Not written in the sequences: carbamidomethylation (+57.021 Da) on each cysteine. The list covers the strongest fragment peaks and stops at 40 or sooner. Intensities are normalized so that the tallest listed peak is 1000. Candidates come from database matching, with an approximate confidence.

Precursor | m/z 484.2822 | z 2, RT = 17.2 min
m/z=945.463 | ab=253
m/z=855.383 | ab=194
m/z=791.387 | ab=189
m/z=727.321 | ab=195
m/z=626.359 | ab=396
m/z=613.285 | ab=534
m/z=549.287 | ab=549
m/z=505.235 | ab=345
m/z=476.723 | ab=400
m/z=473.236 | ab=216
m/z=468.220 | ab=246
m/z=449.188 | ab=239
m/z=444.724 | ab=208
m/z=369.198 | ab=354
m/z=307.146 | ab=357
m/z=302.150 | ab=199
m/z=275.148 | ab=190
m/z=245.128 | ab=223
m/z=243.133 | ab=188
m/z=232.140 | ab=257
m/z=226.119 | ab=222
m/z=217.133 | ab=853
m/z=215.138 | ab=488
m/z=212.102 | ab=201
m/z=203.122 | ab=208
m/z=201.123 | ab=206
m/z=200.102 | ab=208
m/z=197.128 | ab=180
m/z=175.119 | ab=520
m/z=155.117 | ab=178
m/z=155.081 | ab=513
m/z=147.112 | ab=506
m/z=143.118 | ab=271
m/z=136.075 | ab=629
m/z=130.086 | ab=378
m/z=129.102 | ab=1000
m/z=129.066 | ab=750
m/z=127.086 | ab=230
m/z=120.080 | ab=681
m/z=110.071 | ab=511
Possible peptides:
1) ELVALAHSK | very likely
Molecular formula: C43H74N12O13 | Mass error: +0.0 ppm | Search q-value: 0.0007 | Measured neutral mass: 966.550 Da | Order not fixed by the main ion series: E1-L2, A4-S8
Assignments: 129.102 y1-18 | 110.071 H immonium | 147.112 y1 | 215.138 a2 | 626.359 y6 | 130.086 y1-17 | 243.133 b2
Likely also present: AGAPFGPGANPM(+15.99)HGR, charge 3, m/z 484.90; its peaks: 129.066 b2 | 175.119 y1 | 200.102 b3 | 232.140 y2 | 369.198 y3 | 613.285 y5 | 855.383 y8

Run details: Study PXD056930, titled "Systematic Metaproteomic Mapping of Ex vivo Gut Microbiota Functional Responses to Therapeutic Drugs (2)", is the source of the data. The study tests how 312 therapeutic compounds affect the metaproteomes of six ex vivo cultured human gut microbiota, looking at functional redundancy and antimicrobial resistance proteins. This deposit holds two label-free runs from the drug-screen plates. Sample conditions: organism: human gut metagenome; material: feces (ex vivo cultured gut microbiota). Digestion was done with trypsin. Which instrument and fragmentation? Orbitrap Exploris 480 and HCD.